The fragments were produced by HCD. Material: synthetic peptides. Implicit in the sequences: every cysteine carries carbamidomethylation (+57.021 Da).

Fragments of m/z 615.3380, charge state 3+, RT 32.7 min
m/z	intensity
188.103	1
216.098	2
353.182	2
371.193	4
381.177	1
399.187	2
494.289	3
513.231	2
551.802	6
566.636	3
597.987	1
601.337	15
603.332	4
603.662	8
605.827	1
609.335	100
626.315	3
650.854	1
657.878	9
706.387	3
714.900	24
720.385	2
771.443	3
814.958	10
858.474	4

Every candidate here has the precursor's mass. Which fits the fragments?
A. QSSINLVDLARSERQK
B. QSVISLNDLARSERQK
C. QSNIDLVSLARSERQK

(A)
b and y ion matches: 9 for A, 5 for B and 4 for C.

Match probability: 99%
Peak assignments: a2 at 188.103 | b2 at 216.098 | b4-NH3 at 399.187 | y8 2+ at 494.289 | b5-NH3 at 513.231 | y9 2+ at 551.802 | y10 2+ at 601.337 | prec-H2O 3+ at 609.335 | b6-NH3 at 626.315 | y11 2+ at 657.878 | y12-NH3 2+ at 706.387 | y12 2+ at 714.900 | y13 2+ at 771.443 | y14 2+ at 814.958 | y15 2+ at 858.474